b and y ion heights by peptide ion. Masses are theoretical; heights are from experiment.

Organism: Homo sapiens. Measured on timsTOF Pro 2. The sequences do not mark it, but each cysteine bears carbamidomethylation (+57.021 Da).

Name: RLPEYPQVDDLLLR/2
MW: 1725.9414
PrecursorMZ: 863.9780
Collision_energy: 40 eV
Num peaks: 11
270.192 72 b2+
367.245 70 b3+
514.371 77 y4+
629.398 42 y5+
659.351 42 b5+
744.425 59 y6+
884.462 62 b7+
983.531 80 b8+
1068.605 28 y9+
1098.558 64 b9+
1213.585 100 b10+

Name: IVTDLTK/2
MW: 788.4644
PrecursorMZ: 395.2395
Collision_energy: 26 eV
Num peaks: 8
248.160 16 y2+
361.245 60 y3+
429.234 7 b4+
476.271 25 y4+
542.318 11 b5+
577.319 100 y5+
643.366 9 b6+
676.388 73 y6+

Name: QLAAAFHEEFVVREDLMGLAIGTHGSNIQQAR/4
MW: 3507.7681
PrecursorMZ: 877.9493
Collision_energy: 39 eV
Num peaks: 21
313.187 48 b3+
505.760 47 y9++
556.284 62 y10++
584.794 100 y11++
615.357 45 y5+
641.337 48 y12++
676.855 49 y13++
729.400 46 y6+
739.389 59 b7+
761.908 94 y15++
816.432 26 y7+
868.431 72 b8+
873.454 62 y8+
883.970 57 y17++
1010.513 74 y9+
1168.582 33 y11+
1250.139 49 b23++
1256.658 56 y23++
1281.666 25 y12+
1321.179 51 y24++
1352.703 18 y13+

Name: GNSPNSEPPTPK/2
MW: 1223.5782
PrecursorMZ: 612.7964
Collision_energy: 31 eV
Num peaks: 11
244.166 46 y2+
259.104 97 b3+
442.266 25 y4+
539.319 84 y5+
668.361 36 y6+
686.274 26 b7+
755.393 58 y7+
869.436 100 y8+
966.489 39 y9+
981.427 15 b10+
1053.521 14 y10+